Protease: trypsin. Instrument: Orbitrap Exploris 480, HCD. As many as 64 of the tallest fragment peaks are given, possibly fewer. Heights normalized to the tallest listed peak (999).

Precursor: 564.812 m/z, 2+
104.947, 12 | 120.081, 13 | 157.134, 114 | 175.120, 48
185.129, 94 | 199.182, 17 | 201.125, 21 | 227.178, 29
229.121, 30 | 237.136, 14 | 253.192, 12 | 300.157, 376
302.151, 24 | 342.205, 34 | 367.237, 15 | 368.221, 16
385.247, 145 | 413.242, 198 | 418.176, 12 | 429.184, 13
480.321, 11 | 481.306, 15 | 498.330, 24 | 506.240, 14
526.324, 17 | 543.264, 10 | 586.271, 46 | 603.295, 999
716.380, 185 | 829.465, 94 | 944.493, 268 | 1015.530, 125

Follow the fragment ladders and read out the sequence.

The precursor at m/z 564.812 with charge 2+ has a neutral mass of 1127.609 Da.

Stepping through the y ions from the C-terminus, beginning from water plus a proton (19.018):
y1 175.120: +156.102 = R
y 506.240: +331.120 = unidentified residues
y 603.295: +97.055 = P
y 716.380: +113.085 = L/I
y 829.465: +113.085 = L/I
y 944.493: +115.028 = D
y 1015.530: +71.037 = A
What remains between the final y ion and the whole peptide (MH+)? 113.09 = L/I

b series, N-terminal end first, starting from the mass of a proton (1.007):
b2 185.129: +184.122 = tentatively A + L/I, order unknown
b3 300.157: +115.028 = D
b4 413.242: +113.085 = L/I
b5 526.324: +113.082 = L/I

Partial sequence: LADLLP[gap 331.120]R. L is written for L/I.

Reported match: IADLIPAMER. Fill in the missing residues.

331.120: AME, 331.120 by calculation
Its calculated mass is 1127.601 Da, and the precursor gives 1127.609.

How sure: high
Labelled peaks:
- 157.13: a2
- 175.12: y1
- 185.13: b2
- 199.18: int(LI-CO)
- 201.13: int(DL-CO)
- 227.18: int(LI)
- 229.12: int(DL)
- 300.16: b3
- 302.15: y5^2
- 342.21: int(DLI)
- 385.25: a4
- 413.24: b4
- 418.18: y3-NH3
- 429.18: int(PAME)
- 498.33: a5
- 506.24: y4
- 526.32: b5
- 586.27: y5-NH3
- 603.30: y5
- 716.38: y6
- 829.47: y7
- 944.49: y8
- 1015.53: y9